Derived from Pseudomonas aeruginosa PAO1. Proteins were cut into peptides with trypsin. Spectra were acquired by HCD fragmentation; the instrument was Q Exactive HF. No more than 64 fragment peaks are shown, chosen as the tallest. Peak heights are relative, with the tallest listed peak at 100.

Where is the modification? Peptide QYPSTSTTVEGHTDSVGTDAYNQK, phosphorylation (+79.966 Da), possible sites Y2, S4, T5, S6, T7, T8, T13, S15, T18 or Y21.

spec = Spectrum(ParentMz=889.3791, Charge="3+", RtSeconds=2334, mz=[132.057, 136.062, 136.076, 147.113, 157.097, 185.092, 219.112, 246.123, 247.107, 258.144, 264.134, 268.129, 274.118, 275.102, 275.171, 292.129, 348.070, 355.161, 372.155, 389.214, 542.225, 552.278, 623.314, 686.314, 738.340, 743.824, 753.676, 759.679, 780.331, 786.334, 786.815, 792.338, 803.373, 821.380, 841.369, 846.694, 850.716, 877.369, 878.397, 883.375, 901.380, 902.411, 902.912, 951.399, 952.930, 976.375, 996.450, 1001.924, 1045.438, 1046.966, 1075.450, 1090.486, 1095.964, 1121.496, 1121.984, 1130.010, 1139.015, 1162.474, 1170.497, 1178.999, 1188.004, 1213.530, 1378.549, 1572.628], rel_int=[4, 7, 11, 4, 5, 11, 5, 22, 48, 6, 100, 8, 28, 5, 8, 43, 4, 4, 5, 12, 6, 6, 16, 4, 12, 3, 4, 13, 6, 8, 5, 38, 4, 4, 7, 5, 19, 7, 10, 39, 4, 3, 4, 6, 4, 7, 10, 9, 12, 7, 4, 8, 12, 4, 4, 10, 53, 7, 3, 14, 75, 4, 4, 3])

The site that agrees with y8 at 976.375 and y9 at 1075.450 is T18 and not S15. Compatible with y4 at 552.278, y5 at 623.314 and y6 at 738.340: T18. Not compatible: Y21. T18, not T13, is consistent with y8 at 976.375, y9 at 1075.450 and y10 at 1162.474. QYPSTSTTVEGHTDSVGT(+79.97)DAYNQK, with T18 as the site.

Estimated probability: 0.98
Interpreted peaks:
  147.113 y1
  275.171 y2
  389.214 y3
  552.278 y4
  623.314 y5
  738.340 y6
  976.375 y8
  1075.450 y9
  1162.474 y10
  1378.549 y12
  1572.628 y14
  786.815 y14++
  951.399 y17++
  1001.924 y18++
  1045.438 y19++
  1095.964 y20++
  1188.004 y22++
  792.338 y22+++
  846.694 y23+++
  292.129 b2
  258.144 y2-NH3
  268.129 y4-NH3++
  821.380 y7-H3PO4
  878.397 y8-H3PO4
  902.411 y17-H3PO4++
  952.930 y18-H3PO4++
  996.450 y19-H3PO4++
  1046.966 y20-H3PO4++
  1139.015 y22-H3PO4++
  1178.999 y22-H2O++
  274.118 b2-H2O
  275.102 b2-NH3
  372.155 b3-NH3
  686.314 b13-H2O++
  743.824 b14-H2O++
  264.134 a2
  883.375 p-H2O+++
  157.097 internal-VG
  185.092 internal-PS
  136.076 Y immonium
  902.912 y17-H3PO4++ 13C